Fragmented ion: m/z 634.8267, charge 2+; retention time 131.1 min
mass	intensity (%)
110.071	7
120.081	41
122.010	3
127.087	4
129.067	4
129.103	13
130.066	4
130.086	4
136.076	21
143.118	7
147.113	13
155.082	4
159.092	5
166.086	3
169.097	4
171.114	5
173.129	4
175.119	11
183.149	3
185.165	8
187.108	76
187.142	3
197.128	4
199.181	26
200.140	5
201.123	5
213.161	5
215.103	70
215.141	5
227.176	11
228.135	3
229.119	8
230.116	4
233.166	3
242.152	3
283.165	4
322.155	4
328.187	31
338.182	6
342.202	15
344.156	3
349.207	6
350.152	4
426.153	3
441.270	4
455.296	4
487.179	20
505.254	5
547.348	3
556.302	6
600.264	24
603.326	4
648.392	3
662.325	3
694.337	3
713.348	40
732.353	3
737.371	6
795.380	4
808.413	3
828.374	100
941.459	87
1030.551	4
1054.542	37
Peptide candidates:
1. DVIIDLLC[Methylthio]YR (confidence 99%)
Elemental formula: C56H93N13O16S2 | Calculated mass: 1267.6305 Da | Mass error: +6.6 ppm | Share of listed intensity explained: 73% | Cleavages seen: 8 of 9 | Observed mass: 1267.639 Da | Residues the ladder does not order: D1-V2
Peak labels: 136.076: imm. Y, 175.119: y1+, 185.165: int VI-CO, 187.108: a2+, 199.181: int II-CO, 201.123: int ID-CO, 213.161: int VI, 215.103: b2+, 227.176: int II, 229.119: int ID, 328.187: b3+, 338.182: y2+, 342.202: int IID, 426.153: int LC[Methylthio]Y, 441.270: b4+, 487.179: y3+, 556.302: b5+, 600.264: y4+, 713.348: y5+, 828.374: y6+, 941.459: y7+, 1054.542: y8+

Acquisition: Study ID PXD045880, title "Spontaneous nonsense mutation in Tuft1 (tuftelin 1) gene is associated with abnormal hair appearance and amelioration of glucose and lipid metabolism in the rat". The sample is from Rattus norvegicus. Conditions of this sample: strain: BXH6 recombinant inbred; material: liver; genotype: Tuft1 nonsense mutant. The proteins underwent trypsin digestion. The measurements used Orbitrap Exploris 480 as the mass spectrometer and HCD for fragmentation.